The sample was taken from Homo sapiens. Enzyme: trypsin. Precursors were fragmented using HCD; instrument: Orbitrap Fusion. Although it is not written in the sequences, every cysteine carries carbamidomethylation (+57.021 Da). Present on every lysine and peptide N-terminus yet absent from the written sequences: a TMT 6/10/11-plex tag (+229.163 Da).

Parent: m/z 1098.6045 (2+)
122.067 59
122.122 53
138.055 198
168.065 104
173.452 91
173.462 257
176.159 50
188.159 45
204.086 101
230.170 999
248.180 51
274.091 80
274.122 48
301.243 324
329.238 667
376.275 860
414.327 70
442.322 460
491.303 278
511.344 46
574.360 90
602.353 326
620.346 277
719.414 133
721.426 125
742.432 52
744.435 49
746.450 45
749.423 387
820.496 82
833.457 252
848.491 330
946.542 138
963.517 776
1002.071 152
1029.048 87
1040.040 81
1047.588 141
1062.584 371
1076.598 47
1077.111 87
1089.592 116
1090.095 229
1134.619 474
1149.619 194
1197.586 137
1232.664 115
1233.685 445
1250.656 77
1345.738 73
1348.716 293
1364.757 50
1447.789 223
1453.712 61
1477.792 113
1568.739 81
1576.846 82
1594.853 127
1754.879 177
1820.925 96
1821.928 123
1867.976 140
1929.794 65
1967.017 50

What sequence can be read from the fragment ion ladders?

Precursor at m/z 1098.6045 and 2+, hence neutral mass 2195.194 Da.

y-ion series, C-terminus onward, starting at 19.018 (water plus a proton):
y1 376.275: +357.257 = K(+229.16)
y2 491.303: +115.028 = D
y3 620.346: +129.043 = E
y4 719.414: +99.068 = V
y5 833.457: +114.043 = N
y6 946.542: +113.085 = L/I
y7 1047.588: +101.046 = T
y8 1134.619: +87.031 = S
y9 1233.685: +99.066 = V
y10 1348.716: +115.031 = D
y11 1447.789: +99.073 = V
y12 1594.853: +147.064 = F
y13 1754.879: +160.026 = C(+57.02)
y14 1867.976: +113.097 = L/I
From the last y ion to the whole peptide (MH+): 328.23 = V with the terminal +229.16

b series, reading in from the N-terminus, initial value a proton (1.007):
b1 329.238: +328.231 = V with the terminal +229.16
b2 442.322: +113.084 = L/I
b3 602.353: +160.031 = C(+57.02)
b4 749.423: +147.070 = F
b5 848.491: +99.068 = V
b6 963.517: +115.026 = D
b7 1062.584: +99.067 = V
b8 1149.619: +87.035 = S
b9 1250.656: +101.037 = T
b11 1477.792: +227.136 = a gap consistent with A + R, or L/I + N, or Q + V
b? 1820.925: +343.133 = an unread stretch
Delta (MH+ - H2O - last b): 357.27 = K(+229.16)

The peptide matched here is VICFVDVSTLNVEDK; its mass is calculated as 2195.191 Da. Caveat: nothing in these steps tells L from I.

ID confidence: confident, 99%
Matched peaks: 230.170 -> tag ion; 274.122 -> int. IC; 301.243 -> a1; 329.238 -> b1; 376.275 -> y1; 414.327 -> a2; 442.322 -> b2; 491.303 -> y2; 574.360 -> a3; 602.353 -> b3; 620.346 -> y3; 719.414 -> y4; 721.426 -> a4; 749.423 -> b4; 820.496 -> a5; 833.457 -> y5; 848.491 -> b5; 946.542 -> y6; 963.517 -> b6; 1047.588 -> y7; 1062.584 -> b7; 1089.592 -> prec-H2O++; 1090.095 -> prec-NH3++; 1134.619 -> y8; 1149.619 -> b8; 1232.664 -> b9-H2O; 1233.685 -> y9; 1250.656 -> b9; 1345.738 -> b10-H2O; 1348.716 -> y10; 1447.789 -> y11; 1477.792 -> b11; 1594.853 -> y12; 1754.879 -> y13; 1820.925 -> b14; 1821.928 -> b14 isotope; 1867.976 -> y14